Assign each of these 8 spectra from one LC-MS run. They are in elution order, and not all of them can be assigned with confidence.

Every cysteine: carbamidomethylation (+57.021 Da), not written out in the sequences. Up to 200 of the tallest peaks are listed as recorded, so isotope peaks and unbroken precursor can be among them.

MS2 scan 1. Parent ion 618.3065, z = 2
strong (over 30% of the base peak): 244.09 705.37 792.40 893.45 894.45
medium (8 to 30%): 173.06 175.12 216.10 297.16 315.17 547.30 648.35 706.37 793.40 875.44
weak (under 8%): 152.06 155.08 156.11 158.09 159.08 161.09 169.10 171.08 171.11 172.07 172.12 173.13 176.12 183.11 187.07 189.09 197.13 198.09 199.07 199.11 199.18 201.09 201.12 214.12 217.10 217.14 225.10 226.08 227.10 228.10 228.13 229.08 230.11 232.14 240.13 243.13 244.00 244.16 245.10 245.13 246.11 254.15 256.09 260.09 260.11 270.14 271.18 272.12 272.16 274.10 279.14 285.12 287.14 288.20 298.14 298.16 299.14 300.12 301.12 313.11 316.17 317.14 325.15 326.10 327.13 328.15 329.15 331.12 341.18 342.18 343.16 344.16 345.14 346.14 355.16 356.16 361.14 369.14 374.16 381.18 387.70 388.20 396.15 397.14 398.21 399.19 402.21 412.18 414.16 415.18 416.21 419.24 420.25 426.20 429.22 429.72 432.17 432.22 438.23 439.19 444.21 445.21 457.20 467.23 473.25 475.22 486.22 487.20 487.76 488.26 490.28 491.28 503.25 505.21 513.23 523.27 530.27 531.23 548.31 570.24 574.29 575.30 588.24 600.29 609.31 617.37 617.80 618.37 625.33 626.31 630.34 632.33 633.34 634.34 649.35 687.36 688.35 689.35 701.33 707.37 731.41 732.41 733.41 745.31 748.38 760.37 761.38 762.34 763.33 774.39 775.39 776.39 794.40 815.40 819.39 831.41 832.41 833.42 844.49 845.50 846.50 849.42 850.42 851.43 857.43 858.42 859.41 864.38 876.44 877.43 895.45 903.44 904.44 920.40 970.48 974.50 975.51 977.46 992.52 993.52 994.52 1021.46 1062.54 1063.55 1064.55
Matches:
#1 EGGSAAAFAEVAR (confidence 35%)
Neutral mass: 1234.598 Da
Fragment annotation:
158.09: y1-17
159.08: a2
175.12: y1
176.12: y1 iso1
187.07: b2
214.12: int AAA
216.10: a3
217.10: a3 iso1
226.08: b3-18
230.11: int SAA
244.09: b3
245.10: b3 iso1
287.14: int GSAA
313.11: b4-18
331.12: b4
487.76: y10-18(2+)
488.26: y10-18(2+) iso1
609.31: p-18(2+)
762.34: b9
763.33: b9 iso1
974.50: y10-18
975.51: y10-18 iso1
992.52: y10
993.52: y10 iso1
994.52: y10 iso2

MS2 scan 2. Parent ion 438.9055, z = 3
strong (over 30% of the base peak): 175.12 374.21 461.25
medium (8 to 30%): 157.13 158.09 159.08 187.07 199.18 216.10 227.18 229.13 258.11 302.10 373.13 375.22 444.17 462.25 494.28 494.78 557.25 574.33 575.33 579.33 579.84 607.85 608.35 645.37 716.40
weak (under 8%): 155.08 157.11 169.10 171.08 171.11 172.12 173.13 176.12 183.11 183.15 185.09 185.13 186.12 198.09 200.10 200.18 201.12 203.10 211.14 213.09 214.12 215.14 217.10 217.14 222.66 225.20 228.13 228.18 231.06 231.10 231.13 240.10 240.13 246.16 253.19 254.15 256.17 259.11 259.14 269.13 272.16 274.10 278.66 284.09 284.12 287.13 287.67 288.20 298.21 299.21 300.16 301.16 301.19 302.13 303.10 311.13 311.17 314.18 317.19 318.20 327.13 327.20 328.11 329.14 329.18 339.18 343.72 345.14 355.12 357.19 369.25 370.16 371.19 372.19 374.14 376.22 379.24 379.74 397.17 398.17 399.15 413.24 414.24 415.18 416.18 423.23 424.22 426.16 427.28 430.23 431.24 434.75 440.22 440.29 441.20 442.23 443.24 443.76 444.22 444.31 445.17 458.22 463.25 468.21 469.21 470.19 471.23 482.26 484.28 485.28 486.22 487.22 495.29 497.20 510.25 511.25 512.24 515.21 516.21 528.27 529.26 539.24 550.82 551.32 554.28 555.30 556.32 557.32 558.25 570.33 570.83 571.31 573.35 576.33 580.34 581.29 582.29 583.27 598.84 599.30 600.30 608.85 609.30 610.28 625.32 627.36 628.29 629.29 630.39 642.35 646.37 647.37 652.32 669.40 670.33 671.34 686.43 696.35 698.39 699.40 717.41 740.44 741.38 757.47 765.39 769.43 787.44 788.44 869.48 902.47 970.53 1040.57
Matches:
#1 LIADDAAALSGAAR (confidence 99%)
Protein: Glucokinase, putative (SPO0864, Q5LV38)
Neutral mass: 1313.695 Da
Fragment annotation:
157.11: y1-18
157.13: int IA-28
158.09: y1-17
173.13: int LS-28
175.12: y1
176.12: y1 iso1
183.11: int LS-18
185.13: int IA
187.07: int AD
199.18: a2
200.10: int GAA
200.18: a2 iso1
201.12: int LS
214.12: int AAA
227.18: b2
228.18: b2 iso1
229.13: y2-17
231.06: int DD
231.13: y5(2+)
246.16: y2
254.15: int ALS-18
256.17: int AAL
258.11: int DAA
259.11: int DAA iso1
272.16: int ALS
278.66: y6-18(2+)
287.13: int SGAA
287.67: y6(2+)
298.21: b3
300.16: int IAD
302.10: int ADD
303.10: int ADD iso1
314.18: y7-18(2+)
317.19: y3
318.20: y3 iso1
327.20: int AAAL
329.14: int DAAA
357.19: y4-17
373.13: int ADDA
374.14: int ADDA iso1
374.21: y4
375.22: y4 iso1
376.22: y4 iso2
413.24: b4
414.24: b4 iso1
415.18: int IADD
443.24: y5-18
444.22: y5-17
461.25: y5
462.25: y5 iso1
463.25: y5 iso2
510.25: b5-18
528.27: b5
556.32: y6-18
557.32: y6-18 iso1
571.31: a6
574.33: y6
575.33: y6 iso1
576.33: y6 iso2
581.29: b6-18
599.30: b6
600.30: b6 iso1
627.36: y7-18
645.37: y7
646.37: y7 iso1
647.37: y7 iso2
652.32: b7-18
698.39: y8-18
699.40: y8-18 iso1
716.40: y8
717.41: y8 iso1
741.38: b8
769.43: y9-18
787.44: y9
788.44: y9 iso1
902.47: y10
Further peaks fit a co-eluting peptide: TGGLTEALELRR, 3+, precursor 439.25. Ions: b2 159.08, b3 216.10, b4 329.18, b5 430.23, y3 444.31, y4 573.35, y5 686.43, y6 757.47

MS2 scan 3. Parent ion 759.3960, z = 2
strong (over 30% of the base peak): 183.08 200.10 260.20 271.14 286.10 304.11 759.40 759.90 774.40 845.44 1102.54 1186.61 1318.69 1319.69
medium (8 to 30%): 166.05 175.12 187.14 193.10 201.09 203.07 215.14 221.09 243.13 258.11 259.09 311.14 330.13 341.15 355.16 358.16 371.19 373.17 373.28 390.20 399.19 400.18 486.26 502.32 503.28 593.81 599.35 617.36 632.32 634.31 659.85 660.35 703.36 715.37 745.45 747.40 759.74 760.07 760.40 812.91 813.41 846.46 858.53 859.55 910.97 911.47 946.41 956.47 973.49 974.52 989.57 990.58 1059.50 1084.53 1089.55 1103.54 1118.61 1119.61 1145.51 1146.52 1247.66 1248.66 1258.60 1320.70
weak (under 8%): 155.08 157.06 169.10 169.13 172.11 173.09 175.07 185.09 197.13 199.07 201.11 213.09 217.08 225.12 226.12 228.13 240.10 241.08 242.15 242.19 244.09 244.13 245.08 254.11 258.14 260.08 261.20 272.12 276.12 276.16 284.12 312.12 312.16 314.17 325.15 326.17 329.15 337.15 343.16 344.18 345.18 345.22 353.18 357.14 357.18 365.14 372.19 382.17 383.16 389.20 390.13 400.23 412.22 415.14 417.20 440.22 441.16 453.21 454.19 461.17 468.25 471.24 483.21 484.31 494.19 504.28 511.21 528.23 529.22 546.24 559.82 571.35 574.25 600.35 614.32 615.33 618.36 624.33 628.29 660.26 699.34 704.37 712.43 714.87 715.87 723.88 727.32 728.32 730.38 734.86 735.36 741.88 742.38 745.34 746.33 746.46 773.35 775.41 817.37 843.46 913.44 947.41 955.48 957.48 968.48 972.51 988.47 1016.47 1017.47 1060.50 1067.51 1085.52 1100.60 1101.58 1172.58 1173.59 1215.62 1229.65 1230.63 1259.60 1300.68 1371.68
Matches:
#1 AQAEEMLKDEILK (confidence 99%)
Protein: fructose-bisphosphate aldolase (fda, Q5LS70)
Neutral mass: 1516.777 Da
Fragment annotation:
172.11: a2
183.08: b2-17
200.10: b2
201.11: b2 iso1
242.19: y2-18
254.11: b3-17
260.20: y2
261.20: y2 iso1
271.14: b3
311.14: int QAE-18
312.12: int AEE-18
329.15: int QAE
330.13: int AEE
355.16: int KDE-18
358.16: int DEI
372.19: a4
373.17: int KDE
373.28: y3
382.17: b4-18
383.16: b4-17
390.13: int EEM
400.18: b4
461.17: int AEEM
484.31: y4-18
486.26: int LKDE
502.32: y4
511.21: b5-18
624.33: y10(2+)
659.85: y11(2+)
660.26: b6
660.35: y11(2+) iso1
714.87: y12-18(2+)
715.37: y12-17(2+)
715.87: y12-17(2+) iso1
723.88: y12(2+)
745.45: y6
746.46: y6 iso1
759.40: p(2+)
759.90: p(2+) iso1
760.40: p(2+) iso2
773.35: b7
858.53: y7
988.47: a9
989.57: y8
990.58: y8 iso1
1016.47: b9
1017.47: b9 iso1
1100.60: y9-18
1101.58: y9-17
1118.61: y9
1119.61: y9 iso1
1145.51: b10
1146.52: b10 iso1
1229.65: y10-18
1230.63: y10-17
1247.66: y10
1248.66: y10 iso1
1258.60: b11
1259.60: b11 iso1
1300.68: y11-18
1318.69: y11
1319.69: y11 iso1
1320.70: y11 iso2
1371.68: b12

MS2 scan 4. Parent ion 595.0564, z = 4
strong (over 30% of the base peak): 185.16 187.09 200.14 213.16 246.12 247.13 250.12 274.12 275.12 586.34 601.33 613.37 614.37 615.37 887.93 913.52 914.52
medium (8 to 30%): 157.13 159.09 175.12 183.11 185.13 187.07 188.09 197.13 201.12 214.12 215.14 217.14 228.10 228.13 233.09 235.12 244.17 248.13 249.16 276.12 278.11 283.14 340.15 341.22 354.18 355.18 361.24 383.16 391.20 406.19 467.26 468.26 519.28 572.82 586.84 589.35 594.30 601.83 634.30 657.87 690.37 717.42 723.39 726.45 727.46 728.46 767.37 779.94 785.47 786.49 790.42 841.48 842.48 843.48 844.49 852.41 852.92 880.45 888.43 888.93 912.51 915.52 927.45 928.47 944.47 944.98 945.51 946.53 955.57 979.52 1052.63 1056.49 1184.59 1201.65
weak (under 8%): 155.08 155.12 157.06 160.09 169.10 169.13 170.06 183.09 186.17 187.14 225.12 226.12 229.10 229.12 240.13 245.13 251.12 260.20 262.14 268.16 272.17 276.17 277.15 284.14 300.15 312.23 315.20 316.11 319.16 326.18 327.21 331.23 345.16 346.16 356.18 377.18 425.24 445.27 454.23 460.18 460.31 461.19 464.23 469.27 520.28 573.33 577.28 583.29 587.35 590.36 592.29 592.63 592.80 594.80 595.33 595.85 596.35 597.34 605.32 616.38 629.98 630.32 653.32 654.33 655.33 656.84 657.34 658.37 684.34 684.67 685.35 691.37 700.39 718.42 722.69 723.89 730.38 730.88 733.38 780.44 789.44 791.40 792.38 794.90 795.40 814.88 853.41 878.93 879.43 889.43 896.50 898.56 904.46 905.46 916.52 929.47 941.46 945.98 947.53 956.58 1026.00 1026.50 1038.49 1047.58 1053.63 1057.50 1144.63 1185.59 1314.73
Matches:
#1 IVNYLADEFKKEHGVDLSGDK (confidence 99%)
Protein: Chaperone protein DnaK (dnaK, Q5LWJ6)
Neutral mass: 2376.196 Da
Fragment annotation:
185.16: a2
186.17: a2 iso1
213.16: b2
262.14: y2
319.16: y3
327.21: b3
406.19: y4
464.23: y9(2+)
519.28: y5
520.28: y5 iso1
592.29: y16(3+)
592.63: y16(3+) iso1
629.98: y17(3+)
630.32: y17(3+) iso1
634.30: y6
656.84: y12(2+)
657.34: y12(2+) iso1
684.34: y18(3+)
684.67: y18(3+) iso1
730.38: y13(2+)
730.88: y13(2+) iso1
794.90: y14(2+)
795.40: y14(2+) iso1
852.41: y15(2+)
852.92: y15(2+) iso1
853.41: y15(2+) iso2
878.93: y16-18(2+)
879.43: y16-18(2+) iso1
887.93: y16(2+)
888.43: y16(2+) iso1
888.93: y16(2+) iso2
889.43: y16(2+) iso3
927.45: y9
944.47: y17(2+)
944.98: y17(2+) iso1
1026.00: y18(2+)
1026.50: y18(2+) iso1
1038.49: y10-18
1056.49: y10
1057.50: y10 iso1
1184.59: y11
Further peaks fit a co-eluting peptide: NILMIGPTGVGKTEISR, 3+, precursor 596.00. Ions: y1 175.12, b2 228.13, b3 341.22, y5 605.32, y9 946.53, y10 1047.58, y11 1144.63, y12 1201.65, y13 1314.73

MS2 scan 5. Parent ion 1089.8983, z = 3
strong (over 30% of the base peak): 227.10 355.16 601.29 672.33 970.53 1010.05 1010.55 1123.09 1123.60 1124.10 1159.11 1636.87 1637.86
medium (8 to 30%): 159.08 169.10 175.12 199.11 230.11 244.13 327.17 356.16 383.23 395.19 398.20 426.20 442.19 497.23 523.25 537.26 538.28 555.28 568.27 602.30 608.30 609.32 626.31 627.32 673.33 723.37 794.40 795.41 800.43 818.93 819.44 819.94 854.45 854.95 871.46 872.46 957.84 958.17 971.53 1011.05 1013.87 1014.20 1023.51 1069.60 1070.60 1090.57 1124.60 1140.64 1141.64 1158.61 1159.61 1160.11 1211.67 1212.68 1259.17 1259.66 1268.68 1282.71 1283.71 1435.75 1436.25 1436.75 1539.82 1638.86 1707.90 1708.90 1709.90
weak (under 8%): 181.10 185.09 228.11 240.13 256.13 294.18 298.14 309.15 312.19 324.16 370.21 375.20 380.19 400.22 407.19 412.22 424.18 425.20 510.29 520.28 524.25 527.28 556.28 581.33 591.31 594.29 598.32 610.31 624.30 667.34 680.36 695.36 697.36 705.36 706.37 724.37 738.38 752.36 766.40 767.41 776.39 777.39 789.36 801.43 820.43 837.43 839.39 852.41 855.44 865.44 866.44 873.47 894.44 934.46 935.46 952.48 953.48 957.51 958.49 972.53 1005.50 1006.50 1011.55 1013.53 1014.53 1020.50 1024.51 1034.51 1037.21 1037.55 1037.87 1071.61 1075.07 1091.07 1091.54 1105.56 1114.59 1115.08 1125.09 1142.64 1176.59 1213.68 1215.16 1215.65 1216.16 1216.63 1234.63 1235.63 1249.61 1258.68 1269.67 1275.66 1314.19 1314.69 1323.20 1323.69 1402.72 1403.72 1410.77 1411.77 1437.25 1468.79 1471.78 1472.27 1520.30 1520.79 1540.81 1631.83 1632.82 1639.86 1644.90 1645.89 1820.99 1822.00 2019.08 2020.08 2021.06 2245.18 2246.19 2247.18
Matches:
#1 SAAPAPEQSLAPEPTLAPEQAAAVVAKAPEAER (confidence 99%)
Protein: Uncharacterized protein (SPO1352a, V5V0J8)
Neutral mass: 3266.673 Da
Fragment annotation:
159.08: b2
169.10: int AP
175.12: y1
181.10: int PT-18
199.11: int PT
227.10: int PE
228.11: int PE iso1
230.11: b3
240.13: int AAP
294.18: int PTL-18
298.14: int APE
309.15: b4-18
312.19: int PTL
324.16: int PEP
327.17: b4
355.16: int PEQ
356.16: int PEQ iso1
370.21: a5
375.20: y3
380.19: b5-18
383.23: int PTLA
395.19: int PAPE
398.20: b5
400.22: int QSLA
425.20: int PEPT
426.20: int APEQ
442.19: int PEQS
497.23: int PEQAA
523.25: int PAPEQ
524.25: int PAPEQ iso1
538.28: int PEPTL
555.28: int PEQSL
556.28: int PEQSL iso1
568.27: int PEQAAA
601.29: y5
602.30: y5 iso1
609.32: int PEPTLA
624.30: b7
626.31: int PEQSLA
627.32: int PEQSLA iso1
672.33: y6
673.33: y6 iso1
724.37: a8
752.36: b8
800.43: y7
801.43: y7 iso1
818.93: y16(2+)
819.44: y16(2+) iso1
819.94: y16(2+) iso2
839.39: b9
854.45: y17(2+)
854.95: y17(2+) iso1
871.46: y8
872.46: y8 iso1
873.47: y8 iso2
934.46: b10-18
935.46: b10-18 iso1
952.48: b10
953.48: b10 iso1
970.53: y9
971.53: y9 iso1
972.53: y9 iso2
1005.50: b11-18
1006.50: b11-18 iso1
1010.05: y20(2+)
1010.55: y20(2+) iso1
1011.05: y20(2+) iso2
1011.55: y20(2+) iso3
1013.53: y30(3+)
1013.87: y30(3+) iso1
1014.20: y30(3+) iso2
1014.53: y30(3+) iso3
1023.51: b11
1024.51: b11 iso1
1037.21: y31(3+)
1037.55: y31(3+) iso1
1037.87: y31(3+) iso2
1069.60: y10
1070.60: y10 iso1
1071.61: y10 iso2
1114.59: y22-17(2+)
1115.08: y22-17(2+) iso1
1123.09: y22(2+)
1123.60: y22(2+) iso1
1124.10: y22(2+) iso2
1124.60: y22(2+) iso3
1140.64: y11
1141.64: y11 iso1
1142.64: y11 iso2
1158.61: y23(2+)
1159.11: y23(2+) iso1
1159.61: y23(2+) iso2
1160.11: y23(2+) iso3
1211.67: y12
1212.68: y12 iso1
1213.68: y12 iso2
1215.16: y24(2+)
1215.65: y24(2+) iso1
1216.16: y24(2+) iso2
1249.61: b13
1258.68: y25(2+)
1259.17: y25(2+) iso1
1259.66: y25(2+) iso2
1282.71: y13
1283.71: y13 iso1
1314.19: y26-17(2+)
1314.69: y26-17(2+) iso1
1410.77: y14
1411.77: y14 iso1
1435.75: y28(2+)
1436.25: y28(2+) iso1
1436.75: y28(2+) iso2
1437.25: y28(2+) iso3
1539.82: y15
1540.81: y15 iso1
1631.83: b17
1632.82: b17 iso1
1636.87: y16
1637.86: y16 iso1
1638.86: y16 iso2
1639.86: y16 iso3
1707.90: y17
1708.90: y17 iso1
1709.90: y17 iso2
1820.99: y18
1822.00: y18 iso1
2019.08: y20
2020.08: y20 iso1
2245.18: y22
2246.19: y22 iso1
2247.18: y22 iso2

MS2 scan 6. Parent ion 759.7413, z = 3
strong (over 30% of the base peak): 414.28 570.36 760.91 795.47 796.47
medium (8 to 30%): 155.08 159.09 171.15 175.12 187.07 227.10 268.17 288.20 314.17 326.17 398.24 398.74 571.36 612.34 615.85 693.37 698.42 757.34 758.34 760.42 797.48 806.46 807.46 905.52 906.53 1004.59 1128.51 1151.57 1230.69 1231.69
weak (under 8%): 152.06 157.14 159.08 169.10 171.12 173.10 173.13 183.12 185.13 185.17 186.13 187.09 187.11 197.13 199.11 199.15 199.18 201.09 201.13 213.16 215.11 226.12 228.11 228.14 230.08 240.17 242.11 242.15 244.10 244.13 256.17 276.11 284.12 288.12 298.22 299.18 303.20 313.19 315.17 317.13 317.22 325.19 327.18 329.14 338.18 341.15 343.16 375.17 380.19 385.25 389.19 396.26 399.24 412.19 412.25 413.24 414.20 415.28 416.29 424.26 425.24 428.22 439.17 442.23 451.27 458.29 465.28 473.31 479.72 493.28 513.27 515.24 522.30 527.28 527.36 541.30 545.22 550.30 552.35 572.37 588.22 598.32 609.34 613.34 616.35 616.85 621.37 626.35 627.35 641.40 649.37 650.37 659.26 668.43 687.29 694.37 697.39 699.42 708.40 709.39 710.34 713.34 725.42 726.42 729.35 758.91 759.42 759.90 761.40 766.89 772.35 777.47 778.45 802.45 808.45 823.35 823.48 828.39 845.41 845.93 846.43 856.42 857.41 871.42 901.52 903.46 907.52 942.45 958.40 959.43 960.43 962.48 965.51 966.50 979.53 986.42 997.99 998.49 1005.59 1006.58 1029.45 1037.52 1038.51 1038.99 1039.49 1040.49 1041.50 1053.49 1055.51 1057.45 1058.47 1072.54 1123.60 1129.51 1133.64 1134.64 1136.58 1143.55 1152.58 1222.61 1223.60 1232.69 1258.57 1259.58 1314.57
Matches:
#1 VVDVQALAGDSVDNVPGAPGIGVK (confidence 99%)
Protein: DNA polymerase I (polA, Q5LLS7)
Neutral mass: 2276.202 Da
Fragment annotation:
226.12: int PGA
268.17: int PGI
303.20: y3
314.17: b3
315.17: b3 iso1
329.14: int VDN
343.16: int DVQ
380.19: int PGAPG
398.24: y9(2+)
398.74: y9(2+) iso1
399.24: y9(2+) iso2
412.25: int VQAL
413.24: b4
416.29: y4
442.23: int VDVQ
493.28: int PGAPGI
541.30: b5
570.36: y6
571.36: y6 iso1
572.37: y6 iso2
612.34: b6
613.34: b6 iso1
641.40: y7
698.42: y8
699.42: y8 iso1
708.40: b7-17
725.42: b7
778.45: b8-18
795.47: y9
796.47: y9 iso1
797.48: y9 iso2
1037.52: b11-18
1038.51: b11-17
1123.60: y12

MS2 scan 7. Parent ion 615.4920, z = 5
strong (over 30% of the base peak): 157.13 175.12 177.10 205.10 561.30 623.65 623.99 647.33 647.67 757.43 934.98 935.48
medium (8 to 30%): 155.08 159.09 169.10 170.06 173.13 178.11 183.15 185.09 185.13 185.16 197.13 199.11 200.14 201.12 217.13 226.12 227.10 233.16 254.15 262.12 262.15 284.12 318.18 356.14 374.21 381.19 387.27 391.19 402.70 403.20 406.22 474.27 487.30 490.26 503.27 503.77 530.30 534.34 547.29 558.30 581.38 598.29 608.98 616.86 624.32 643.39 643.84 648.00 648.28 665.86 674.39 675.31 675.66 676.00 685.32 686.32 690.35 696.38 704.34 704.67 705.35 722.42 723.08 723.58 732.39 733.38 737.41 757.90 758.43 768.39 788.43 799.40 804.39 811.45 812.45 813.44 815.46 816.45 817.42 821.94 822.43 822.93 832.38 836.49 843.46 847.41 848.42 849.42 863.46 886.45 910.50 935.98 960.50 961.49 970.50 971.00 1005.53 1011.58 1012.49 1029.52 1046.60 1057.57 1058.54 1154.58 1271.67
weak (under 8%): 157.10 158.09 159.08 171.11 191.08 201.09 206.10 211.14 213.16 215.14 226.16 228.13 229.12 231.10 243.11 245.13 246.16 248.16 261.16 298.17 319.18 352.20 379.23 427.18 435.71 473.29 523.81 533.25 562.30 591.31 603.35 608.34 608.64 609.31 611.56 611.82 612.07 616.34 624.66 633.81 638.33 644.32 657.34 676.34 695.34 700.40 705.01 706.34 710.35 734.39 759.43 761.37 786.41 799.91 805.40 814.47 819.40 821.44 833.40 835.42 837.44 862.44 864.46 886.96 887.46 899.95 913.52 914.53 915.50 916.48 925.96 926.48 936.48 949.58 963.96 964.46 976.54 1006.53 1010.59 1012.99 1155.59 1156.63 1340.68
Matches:
#1 ALDRDNFMSPEEAKEWGHIDEIVESR (confidence 99%)
Protein: ATP-dependent Clp protease proteolytic subunit (clpP, Q5LUQ0)
Neutral mass: 3072.424 Da
Fragment annotation:
157.13: a2
158.09: y1-17
159.09: immonium W
175.12: y1
185.13: b2
245.13: y2-17
262.15: y2
391.19: y3
490.26: y4
603.35: y5
685.32: b6
686.32: b6 iso1
704.34: y18(3+)
704.67: y18(3+) iso1
705.01: y18(3+) iso2
705.35: y18(3+) iso3
732.39: y6
799.40: y13(2+)
799.91: y13(2+) iso1
804.39: a7
805.40: a7 iso1
832.38: b7
847.41: y7
848.42: y7 iso1
849.42: y7 iso2
960.50: y8
963.96: y16(2+)
964.46: y16(2+) iso1
1012.49: y17(2+)
1012.99: y17(2+) iso1
1154.58: y10
1155.59: y10 iso1
1340.68: y11
Further peaks fit a co-eluting peptide: GFGFIAPEEGGKDVFVHISAVER, 4+, precursor 616.07. Ions: b2 205.10, b3 262.12, y4 474.27, y5 561.30, y6 674.39, y7 811.45, b8 819.40, y8 910.50, y9 1057.57, y11 1271.67

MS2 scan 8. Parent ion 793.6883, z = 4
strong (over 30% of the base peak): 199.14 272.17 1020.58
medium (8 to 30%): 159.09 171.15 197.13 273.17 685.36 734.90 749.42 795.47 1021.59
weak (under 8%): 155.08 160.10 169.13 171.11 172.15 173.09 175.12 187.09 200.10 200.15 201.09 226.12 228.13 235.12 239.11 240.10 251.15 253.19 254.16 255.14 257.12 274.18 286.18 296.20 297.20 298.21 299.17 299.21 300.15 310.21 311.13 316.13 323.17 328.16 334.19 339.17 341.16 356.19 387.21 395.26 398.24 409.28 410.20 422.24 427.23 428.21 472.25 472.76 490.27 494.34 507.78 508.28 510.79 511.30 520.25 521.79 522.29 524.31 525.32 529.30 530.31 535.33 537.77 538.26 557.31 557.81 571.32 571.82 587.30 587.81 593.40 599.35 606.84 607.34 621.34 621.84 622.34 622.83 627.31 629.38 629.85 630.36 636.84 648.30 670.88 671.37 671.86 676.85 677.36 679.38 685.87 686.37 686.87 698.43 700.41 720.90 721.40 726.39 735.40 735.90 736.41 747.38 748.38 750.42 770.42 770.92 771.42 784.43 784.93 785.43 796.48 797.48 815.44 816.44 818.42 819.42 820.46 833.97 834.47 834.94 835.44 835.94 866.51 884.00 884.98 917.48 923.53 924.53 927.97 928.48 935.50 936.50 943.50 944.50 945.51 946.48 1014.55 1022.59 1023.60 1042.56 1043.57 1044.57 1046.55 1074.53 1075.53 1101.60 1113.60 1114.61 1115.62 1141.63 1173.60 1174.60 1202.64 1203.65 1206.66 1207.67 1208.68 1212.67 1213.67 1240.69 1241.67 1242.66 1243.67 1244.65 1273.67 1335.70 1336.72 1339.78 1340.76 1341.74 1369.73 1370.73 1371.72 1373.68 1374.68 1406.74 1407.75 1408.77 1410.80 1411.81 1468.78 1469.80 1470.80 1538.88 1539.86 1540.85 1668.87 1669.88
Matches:
#1 VVVPVVPHVADQVAQQVAEWPGAPVLVDPR (confidence 99%)
Protein: Lipid-A-disaccharide synthase (lpxB, Q5LSU1)
Neutral mass: 3170.724 Da
Fragment annotation:
155.08: int PG
159.09: immonium W
160.10: immonium W iso1
169.13: int VP-28
171.11: int VA
171.15: a2
172.15: a2 iso1
173.09: int AE-28
175.12: y1
197.13: int VP
199.14: b2
200.10: int AQ
200.15: b2 iso1
201.09: int AE
226.12: int PGA
228.13: int QV
235.12: int PH
254.16: y2-18
255.14: y2-17
257.12: int QQ
272.17: y2
273.17: y2 iso1
274.18: y2 iso2
296.20: int VVP
297.20: int VVP iso1
298.21: b3
299.17: int QVA
299.21: b3 iso1
300.15: int VAE
310.21: int PVL
316.13: int EW
323.17: int PGAP
328.16: int AQQ
334.19: int VPH
341.16: int WPG
356.19: int QQV
395.26: b4
398.24: y7(2+)
409.28: int PVLV
422.24: int PGAPV
427.23: int QVAQ
428.21: int QVAE
494.34: b5
510.79: y10(2+)
511.30: y10(2+) iso1
520.25: int PHVAD
524.31: int PVLVD
530.31: int PVVPH
535.33: int PGAPVL
593.40: b6
599.35: y5
629.38: int PVVPHV
795.47: y7
796.48: y7 iso1
797.48: y7 iso2
833.97: b16(2+)
834.47: b16(2+) iso1
866.51: y8
923.53: y9
924.53: y9 iso1
1020.58: y10
1021.59: y10 iso1
1022.59: y10 iso2
1023.60: y10 iso3
1206.66: y11
1207.67: y11 iso1
1208.68: y11 iso2
1335.70: y12
1336.72: y12 iso1
1339.78: b13
1406.74: y13
1407.75: y13 iso1
1408.77: y13 iso2
1410.80: b14
1411.81: b14 iso1
1538.88: b15

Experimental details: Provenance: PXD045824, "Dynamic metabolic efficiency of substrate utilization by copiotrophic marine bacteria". The study's record names Alteromonas macleodii and Ruegeria pomeroyi DSS-3. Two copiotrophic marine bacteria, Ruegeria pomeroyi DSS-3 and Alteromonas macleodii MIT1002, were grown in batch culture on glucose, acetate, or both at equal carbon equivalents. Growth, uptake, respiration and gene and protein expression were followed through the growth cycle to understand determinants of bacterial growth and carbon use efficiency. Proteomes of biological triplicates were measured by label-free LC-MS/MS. Sample conditions: strain: DSS-3; material: cells; medium: glucose + acetate. Digest: trypsin. Run on Orbitrap Fusion.